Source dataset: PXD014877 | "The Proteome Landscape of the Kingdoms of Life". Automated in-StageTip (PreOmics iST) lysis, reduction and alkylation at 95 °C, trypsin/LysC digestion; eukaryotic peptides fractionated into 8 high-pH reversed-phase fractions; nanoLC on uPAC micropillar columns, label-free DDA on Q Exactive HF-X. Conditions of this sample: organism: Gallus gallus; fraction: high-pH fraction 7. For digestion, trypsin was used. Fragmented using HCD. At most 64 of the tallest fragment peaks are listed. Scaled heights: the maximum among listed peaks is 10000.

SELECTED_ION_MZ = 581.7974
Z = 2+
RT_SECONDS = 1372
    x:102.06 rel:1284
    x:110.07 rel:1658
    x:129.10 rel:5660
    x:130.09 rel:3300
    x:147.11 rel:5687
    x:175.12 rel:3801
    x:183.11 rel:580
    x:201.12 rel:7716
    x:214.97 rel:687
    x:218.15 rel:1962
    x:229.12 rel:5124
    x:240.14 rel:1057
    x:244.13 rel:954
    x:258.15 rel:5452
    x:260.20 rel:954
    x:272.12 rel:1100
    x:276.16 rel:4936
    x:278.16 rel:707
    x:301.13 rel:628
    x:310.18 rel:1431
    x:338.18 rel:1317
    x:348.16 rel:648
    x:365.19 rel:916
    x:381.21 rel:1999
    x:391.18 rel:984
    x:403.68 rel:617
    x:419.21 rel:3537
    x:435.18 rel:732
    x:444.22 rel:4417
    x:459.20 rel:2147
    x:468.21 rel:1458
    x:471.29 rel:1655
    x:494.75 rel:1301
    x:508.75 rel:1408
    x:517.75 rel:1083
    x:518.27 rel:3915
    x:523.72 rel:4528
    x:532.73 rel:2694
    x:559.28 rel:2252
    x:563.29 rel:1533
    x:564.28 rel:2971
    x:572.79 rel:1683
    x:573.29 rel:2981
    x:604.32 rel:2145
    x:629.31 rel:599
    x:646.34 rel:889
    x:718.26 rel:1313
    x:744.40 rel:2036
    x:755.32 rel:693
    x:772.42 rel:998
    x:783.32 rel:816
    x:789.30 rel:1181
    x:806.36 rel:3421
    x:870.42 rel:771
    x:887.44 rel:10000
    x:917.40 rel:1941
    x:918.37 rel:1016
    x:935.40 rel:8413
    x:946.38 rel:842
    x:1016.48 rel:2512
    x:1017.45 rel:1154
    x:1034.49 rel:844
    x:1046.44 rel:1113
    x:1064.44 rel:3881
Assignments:
147.11 y1
276.16 y2
391.18 y3
559.28 y5
744.40 y6
419.21 b3
604.32 b4
772.42 b6
887.44 b7
444.22 b7++
1016.48 b8
508.75 b8++
129.10 y1-H2O
130.09 y1-NH3
258.15 y2-H2O
494.75 y8-H2O++
870.42 b7-NH3
572.79 precursor-H2O++
573.29 precursor-NH3++
102.06 Imm-E
Possible identities:
* RFDK[Carbamidomethyl]PADEK, probability 90%
Formula: C50H79N15O17
Calculated monoisotopic mass: 1161.5778 Da
Precursor error: +2.1 ppm
Observed mass: 1161.580 Da
Residues the ladder does not order: R1-D3, P5-A6